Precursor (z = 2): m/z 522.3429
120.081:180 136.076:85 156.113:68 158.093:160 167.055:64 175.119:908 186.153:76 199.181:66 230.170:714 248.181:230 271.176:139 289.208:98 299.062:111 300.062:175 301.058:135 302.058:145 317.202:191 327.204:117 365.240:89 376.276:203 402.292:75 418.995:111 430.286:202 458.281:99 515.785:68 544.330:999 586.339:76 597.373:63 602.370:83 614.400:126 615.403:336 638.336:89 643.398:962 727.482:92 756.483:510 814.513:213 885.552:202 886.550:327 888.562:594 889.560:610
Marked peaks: 175.12 = y1 | 614.40 = y5 | 727.48 = y6 | 317.20 = b1 | 430.29 = b2 | 544.33 = b3 | 643.40 = b4 | 756.48 = b5 | 158.09 = y1-NH3 | 271.18 = y2-NH3 | 597.37 = y5-NH3 | 289.21 = a1 | 402.29 = a2 | 615.40 = a4 | 327.20 = internal INV | 230.17 = cleaved tag
Candidates:
- [+229.1629]-SINVLIR - 99%
PTMs: a TMT 6/10/11-plex tag on the N-terminus
Calculated monoisotopic mass: 1042.6702 Da
Error: +1.0 ppm
Intensity explained: 58%
Backbone bonds with an ion: 6 of 6
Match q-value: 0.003
Species: Homo sapiens
Precursor neutral mass: 1042.671 Da
Stretches of unproven order: none

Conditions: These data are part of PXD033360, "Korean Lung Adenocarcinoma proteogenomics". In terms of species, the sample is from Homo sapiens. Sample conditions: material: lung tissue; clinical group: never-smoker lung adenocarcinoma without EGFR or ALK alteration; extract: tryptic peptides, high-pH reversed-phase fraction, global proteome; fraction: 17. Proteolysis: trypsin. MS2 spectra: HCD, acquired on Q Exactive.